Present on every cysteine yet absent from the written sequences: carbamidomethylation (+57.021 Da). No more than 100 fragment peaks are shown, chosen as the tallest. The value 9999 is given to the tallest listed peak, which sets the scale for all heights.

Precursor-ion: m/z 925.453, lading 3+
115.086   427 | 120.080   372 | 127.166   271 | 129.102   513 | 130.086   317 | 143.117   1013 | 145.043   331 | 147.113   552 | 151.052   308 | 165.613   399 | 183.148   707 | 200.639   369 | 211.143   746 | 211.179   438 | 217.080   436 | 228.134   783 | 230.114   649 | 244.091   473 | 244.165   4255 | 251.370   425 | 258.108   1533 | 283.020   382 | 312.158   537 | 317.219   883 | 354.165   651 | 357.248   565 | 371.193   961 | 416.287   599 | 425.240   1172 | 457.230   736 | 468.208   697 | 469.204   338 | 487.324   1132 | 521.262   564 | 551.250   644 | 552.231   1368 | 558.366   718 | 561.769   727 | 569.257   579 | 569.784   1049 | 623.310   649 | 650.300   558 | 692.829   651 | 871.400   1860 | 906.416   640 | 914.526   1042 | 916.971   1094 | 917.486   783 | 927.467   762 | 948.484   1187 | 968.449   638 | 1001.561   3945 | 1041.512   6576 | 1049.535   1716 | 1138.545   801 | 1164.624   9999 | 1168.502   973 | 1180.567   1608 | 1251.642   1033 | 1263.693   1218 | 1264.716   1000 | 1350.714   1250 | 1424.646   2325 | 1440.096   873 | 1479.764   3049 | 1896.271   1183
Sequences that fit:
- GIGASLQHYNPLVDEMTSNEFNIPK (99%)
PTMs: none
Backbone bonds with an ion: 12 of 24
Measured neutral mass: 2773.337 Da
Stretches of unproven order: G1-G3, A4-Y9, D14-E15, S18-N22
Fragment matches: 147.113 is y1; 244.165 is y2; 357.248 is y3; 948.484 is y8; 1049.535 is y9; 1180.567 is y10; 1424.646 is y12; 228.134 is b3; 927.467 is b9; 1041.512 is b10; 521.262 is b10++; 569.784 is b11++; 1251.642 is b12; 1350.714 is b13; 129.102 is y1-H2O; 130.086 is y1-NH3; 143.117 is a2; 425.240 is int. PLVD; 457.230 is int. LVDE; 120.080 is imm. F

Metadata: Derived from Staphylococcus aureus. The proteins were cleaved with trypsin. Spectra were acquired on Orbitrap Fusion Lumos.